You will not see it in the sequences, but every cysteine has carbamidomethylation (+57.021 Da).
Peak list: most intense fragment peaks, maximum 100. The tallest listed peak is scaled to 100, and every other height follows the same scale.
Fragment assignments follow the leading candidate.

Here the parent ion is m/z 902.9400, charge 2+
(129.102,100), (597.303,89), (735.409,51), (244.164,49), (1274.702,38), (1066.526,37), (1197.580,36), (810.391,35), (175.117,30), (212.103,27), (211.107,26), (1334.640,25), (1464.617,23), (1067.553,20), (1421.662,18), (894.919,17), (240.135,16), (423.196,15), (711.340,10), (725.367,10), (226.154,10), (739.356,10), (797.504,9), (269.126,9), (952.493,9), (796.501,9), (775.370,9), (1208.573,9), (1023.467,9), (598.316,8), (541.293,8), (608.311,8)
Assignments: y1+ 175.117; KP internal 226.154; PTSH internal 423.196; y5+ 597.303; b6+ 608.311; y12++ 711.340; y6+ 725.367; b7+ 739.356; y14++ 810.391; y8+ 952.493; y9+ 1066.526; y10+ 1197.580; b11+ 1208.573; y11+ 1334.640; y12+ 1421.662
Ranking:
- GKPTSHMNNLQPSHTR 90%
Modifications: none; Matched intensity: 45%; Bonds covered: 9 of 15; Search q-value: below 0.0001; Source protein: NADH-ubiquinone oxidoreductase chain 4 (Nd4, A7XYB9); Organism: Rattus norvegicus; Residues whose order the peaks leave open: G1-K2, P3-T4, N9-L10, P12-T15

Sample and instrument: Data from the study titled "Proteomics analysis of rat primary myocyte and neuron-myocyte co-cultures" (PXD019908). The analysed material came from Rattus norvegicus. Enzyme: trypsin. The instrument in this experiment was Q Exactive.